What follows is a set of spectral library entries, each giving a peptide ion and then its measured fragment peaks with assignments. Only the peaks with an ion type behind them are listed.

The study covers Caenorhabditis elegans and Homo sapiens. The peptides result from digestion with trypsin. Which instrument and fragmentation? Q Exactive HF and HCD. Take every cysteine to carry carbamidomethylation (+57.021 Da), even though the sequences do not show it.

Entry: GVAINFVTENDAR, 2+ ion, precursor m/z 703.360
102.055 : 7 imm. E / 112.087 : 5 imm. R-NH3 / 120.081 : 32 imm. F / 129.102 : 44 a2 / 157.097 : 59 b2 / 157.134 : 25 int. AI-CO / 158.092 : 5 y1-NH3 / 171.113 : 6 int. VA /
175.119 : 26 y1 / 183.113 : 18 int. VT-H2O / 185.129 : 11 int. AI / 200.139 : 5 a3 / 201.123 : 18 int. VT / 228.134 : 100 b3 / 234.123 : 8 int. NF-CO / 246.156 : 54 y2 /
262.118 : 11 int. NF / 299.171 : 10 int. AIN / 344.157 : 5 y3-NH3 / 361.186 : 7 y3 / 438.233 : 9 b5-NH3 / 475.228 : 13 y4 / 604.269 : 11 y5 / 705.317 : 49 y6 /
804.386 : 45 y7 / 951.452 : 34 y8 / 1048.478 : 10 y9-NH3 / 1065.498 : 64 y9 / 1178.572 : 8 y10
Conf.: high

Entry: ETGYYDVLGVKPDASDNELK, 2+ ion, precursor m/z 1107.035
193.098 : 13 int. GY-CO / 213.087 : 12 b2-H2O / 221.093 : 8 int. GY / 231.097 : 6 b2 / 244.093 : 9 int. NE / 260.197 : 34 y2 / 270.109 : 10 b3-H2O / 279.098 : 10 int. YD /
288.120 : 22 b3 / 322.140 : 11 int. TGY / 378.167 : 9 int. YDV / 423.187 : 24 a4 / 433.172 : 40 b4-H2O / 442.163 : 8 int. YYD / 451.183 : 20 b4 / 486.184 : 7 int. PDASD /
499.180 : 14 int. GYYD / 503.284 : 25 y4 / 596.236 : 18 b5-H2O / 600.230 : 20 int. PDASDN / 618.309 : 8 y5 / 705.336 : 9 y6 / 711.254 : 29 b6-H2O / 729.271 : 30 b6 /
742.898 : 8 y14²⁺ / 776.382 : 33 y7 / 800.348 : 12 a7 / 810.325 : 16 b7-H2O / 828.345 : 15 b7 / 881.946 : 7 y16²⁺ / 891.397 : 8 y8 / 941.419 : 6 b8 /
970.452 : 19 y9-H2O / 971.442 : 15 y9-NH3 / 980.430 : 7 b9-H2O / 988.461 : 100 y9 / 998.458 : 10 b9 / 1097.518 : 11 b10 / 1098.535 : 33 parent-NH3²⁺ / 1116.553 : 64 y10 /
1215.632 : 14 y11 / 1254.616 : 6 y12-H2O / 1255.623 : 8 y12-NH3 / 1272.644 : 77 y12 / 1385.724 : 42 y13 / 1484.782 : 11 y14 / 1599.824 : 19 y15 / 1762.879 : 10 y16
Conf.: high

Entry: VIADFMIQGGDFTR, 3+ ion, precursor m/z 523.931
120.081 : 45 imm. F / 158.093 : 5 y1-NH3 / 175.120 : 20 y1 / 185.165 : 100 a2 / 213.160 : 24 b2 / 259.140 : 4 y2-NH3 / 276.168 : 5 y2 / 300.155 : 7 int. IAD /
334.139 : 21 int. ADF / 381.679 : 4 y7-H2O²⁺ / 399.224 : 6 b4 / 423.236 : 18 y3 / 447.222 : 6 int. IADF / 465.179 : 5 int. ADFM / 546.291 : 4 b5 / 595.284 : 7 y5 /
652.306 : 32 y6 / 763.335 : 13 y7-NH3 / 780.366 : 17 y7
Conf.: high

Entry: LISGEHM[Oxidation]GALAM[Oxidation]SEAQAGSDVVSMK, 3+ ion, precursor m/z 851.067
199.181 : 81 a2 / 200.104 : 25 int. AQ / 201.125 : 15 int. IS / 217.063 : 11 int. M[Oxidation]S-H2O / 217.084 : 20 int. SE / 219.082 : 16 int. AM[Oxidation] / 227.175 : 30 b2 / 235.076 : 17 int. M[Oxidation]S /
278.156 : 20 y2 / 288.122 : 16 int. SEA / 359.158 : 12 int. GSDV / 365.185 : 73 y3 / 464.253 : 48 y4 / 502.250 : 13 y10-H2O²⁺ / 548.780 : 18 b11²⁺ / 563.321 : 30 y5 /
622.295 : 19 b12²⁺ / 665.818 : 11 b13²⁺ / 678.357 : 14 y6 / 765.384 : 21 y7 / 822.405 : 100 y8 / 893.441 : 99 y9 / 912.423 : 46 b9 / 961.511 : 12 b10-CH4SO /
1004.484 : 34 y10-NH3 / 1021.500 : 35 y10 / 1025.509 : 46 b10 / 1032.549 : 19 b11-CH4SO / 1092.538 : 48 y11 / 1096.547 : 57 b11 / 1221.582 : 11 y12 / 1308.614 : 16 y13
Conf.: high

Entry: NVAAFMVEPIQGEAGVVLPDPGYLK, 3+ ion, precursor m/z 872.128
183.150 : 7 int. PI-CO / 186.088 : 2 int. QG / 186.124 : 21 a2 / 187.072 : 3 int. GE / 211.144 : 5 int. PI / 213.088 : 3 int. PD / 214.119 : 23 b2 / 229.118 : 2 int. VE /
242.150 : 3 int. IQ / 256.166 : 3 int. GVV / 258.109 : 3 int. GEA / 260.197 : 4 y2 / 285.156 : 23 b3 / 290.150 : 6 int. AAF / 315.130 : 8 int. QGE / 318.145 : 15 int. PGY /
339.203 : 13 int. PIQ / 356.192 : 17 b4 / 395.212 : 3 y7²⁺ / 423.264 : 3 y3 / 431.231 : 9 int. PGYL / 475.267 : 3 a5 / 486.236 : 4 b5-NH3 / 503.262 : 10 b5 /
525.269 : 10 int. PIQGE / 530.224 : 6 int. PDPGY / 577.335 : 100 y5 / 596.306 : 6 int. PIQGEA / 617.276 : 6 b6-NH3 / 634.302 : 9 b6 / 643.306 : 6 int. PDPGYL / 716.344 : 4 b7-NH3 /
733.371 : 9 b7 / 789.415 : 34 y7 / 845.394 : 4 b8-NH3 / 862.412 : 7 b8 / 902.500 : 17 y8 / 1001.568 : 18 y9 / 1157.661 : 8 y11 / 1228.698 : 3 y12 /
1414.763 : 3 y14
Conf.: high